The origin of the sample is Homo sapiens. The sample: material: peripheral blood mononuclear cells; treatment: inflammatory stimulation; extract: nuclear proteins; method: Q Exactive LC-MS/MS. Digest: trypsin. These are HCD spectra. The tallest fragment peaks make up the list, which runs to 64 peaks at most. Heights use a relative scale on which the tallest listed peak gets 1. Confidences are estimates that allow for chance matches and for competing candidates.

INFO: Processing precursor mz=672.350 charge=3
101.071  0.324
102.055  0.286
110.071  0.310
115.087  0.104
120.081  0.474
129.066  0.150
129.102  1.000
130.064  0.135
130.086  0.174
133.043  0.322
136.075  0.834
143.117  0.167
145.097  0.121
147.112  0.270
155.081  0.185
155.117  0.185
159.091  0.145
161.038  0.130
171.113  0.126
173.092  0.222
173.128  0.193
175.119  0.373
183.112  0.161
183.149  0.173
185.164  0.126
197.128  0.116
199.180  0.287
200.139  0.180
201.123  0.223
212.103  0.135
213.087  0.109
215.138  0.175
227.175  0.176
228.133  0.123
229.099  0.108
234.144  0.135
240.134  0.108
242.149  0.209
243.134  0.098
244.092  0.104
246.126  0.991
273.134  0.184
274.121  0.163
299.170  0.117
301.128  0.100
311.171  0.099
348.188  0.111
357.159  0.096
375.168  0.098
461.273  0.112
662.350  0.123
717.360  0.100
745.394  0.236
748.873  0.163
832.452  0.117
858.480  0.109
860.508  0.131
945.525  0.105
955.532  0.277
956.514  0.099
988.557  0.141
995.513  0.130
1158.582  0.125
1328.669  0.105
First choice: C[+57.0215]LTALQGLYYNKELNSK, probability 0.99
Mods: carbamidomethylation on C1 | Chemical formula: C89H143N23O28S | Theoretical neutral mass: 2014.0194 Da | Explained intensity: 42% | Source protein: Cohesin subunit SA-2 (STAG2, Q8N3U4) | Organism: Homo sapiens | Observed mass: 2014.028 Da
Fragment assignments: 147.11 (y1), 234.14 (y2), 348.19 (y3), 461.27 (y4), 832.45 (y7), 995.51 (y8), 1158.58 (y9), 1328.67 (y11), 274.12 (b2), 375.17 (b3), 129.10 (y1-H2O), 130.09 (y1-NH3), 357.16 (b3-H2O), 133.04 (a1), 246.13 (a2), 299.17 (int(LQG)), 101.07 (Q immonium), 102.06 (E immonium), 136.08 (Y immonium)